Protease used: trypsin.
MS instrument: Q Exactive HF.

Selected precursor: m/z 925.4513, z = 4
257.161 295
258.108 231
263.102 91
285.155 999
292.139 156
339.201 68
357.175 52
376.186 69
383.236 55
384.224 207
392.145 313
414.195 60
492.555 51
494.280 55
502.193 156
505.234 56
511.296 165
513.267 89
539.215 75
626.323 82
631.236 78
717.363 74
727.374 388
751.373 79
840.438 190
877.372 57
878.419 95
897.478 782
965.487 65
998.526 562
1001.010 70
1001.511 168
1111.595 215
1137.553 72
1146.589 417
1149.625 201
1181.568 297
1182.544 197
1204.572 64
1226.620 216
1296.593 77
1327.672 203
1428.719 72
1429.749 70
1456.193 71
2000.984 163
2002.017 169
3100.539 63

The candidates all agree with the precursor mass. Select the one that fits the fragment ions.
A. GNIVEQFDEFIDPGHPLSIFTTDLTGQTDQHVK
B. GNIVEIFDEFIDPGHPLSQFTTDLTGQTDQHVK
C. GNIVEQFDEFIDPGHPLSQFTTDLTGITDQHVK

Option C: GNIVEQFDEFIDPGHPLSQFTTDLTGITDQHVK.

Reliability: 0.99
Marked peaks: y3 = 383.236, y4 = 511.296, y5 = 626.323, y6 = 727.374, y8 = 897.478, y9 = 998.526, y10 = 1111.595, y11 = 1226.620, y12 = 1327.672, y13 = 1428.719, y18++ = 1001.010, y21++ = 1146.589, y26++ = 1456.193, b3 = 285.155, b4 = 384.224, b5 = 513.267, y4-NH3 = 494.280, a3 = 257.161, internal-EQ = 258.108, internal-FD = 263.102, internal-PGH = 292.139, internal-VEQ = 357.175, internal-FID = 376.186, internal-FDE = 392.145, internal-FDEF = 539.215